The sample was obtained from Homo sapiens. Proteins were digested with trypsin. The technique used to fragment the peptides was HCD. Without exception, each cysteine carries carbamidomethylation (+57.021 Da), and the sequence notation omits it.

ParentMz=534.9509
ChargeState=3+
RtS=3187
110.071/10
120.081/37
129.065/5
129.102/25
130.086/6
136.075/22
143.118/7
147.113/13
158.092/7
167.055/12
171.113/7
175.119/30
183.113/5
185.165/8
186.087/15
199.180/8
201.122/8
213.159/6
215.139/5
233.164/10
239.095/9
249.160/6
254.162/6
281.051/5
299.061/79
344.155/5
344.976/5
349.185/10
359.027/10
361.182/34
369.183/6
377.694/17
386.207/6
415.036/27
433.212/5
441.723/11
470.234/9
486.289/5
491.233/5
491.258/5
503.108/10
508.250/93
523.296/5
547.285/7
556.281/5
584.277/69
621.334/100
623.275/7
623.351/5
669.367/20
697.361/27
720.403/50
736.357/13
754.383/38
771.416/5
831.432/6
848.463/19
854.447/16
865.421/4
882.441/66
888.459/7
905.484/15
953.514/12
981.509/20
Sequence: RPSENLGQVLFGER picked at isotope +1, probability 90%
Mods: none; Theoretical neutral mass: 1600.8322 Da; Explained intensity: 70%; Protein match: Transmembrane 9 superfamily member 2 (TM9SF2, Q99805); Protein positions: 91-104; Neutral mass: 1601.831 Da (M+1 peak); Stretches of unproven order: R1-P2, S3-E4, G12-E13
Annotated peaks:
* 175.12 = y_1
* 361.18 = y_3
* 508.25 = y_4
* 621.33 = y_5
* 720.40 = y_6
* 848.46 = y_7
* 905.48 = y_8
* 254.16 = b_2
* 470.23 = b_4
* 584.28 = b_5
* 697.36 = b_6
* 349.19 = b_6++
* 754.38 = b_7
* 377.69 = b_7++
* 882.44 = b_8
* 441.72 = b_8++
* 981.51 = b_9
* 491.26 = b_9++
* 158.09 = y_1-NH3
* 344.16 = y_3-NH3
* 831.43 = y_7-NH3
* 888.46 = y_8-NH3
* 369.18 = b_7-NH3++
* 865.42 = b_8-NH3
* 433.21 = b_8-NH3++
* 556.28 = a_5
* 669.37 = a_6
* 854.45 = a_8
* 953.51 = a_9
* 143.12 = internal LG-CO
* 171.11 = internal LG
* 185.17 = internal VL-CO
* 186.09 = internal GQ
* 213.16 = internal VL
* 120.08 = immonium F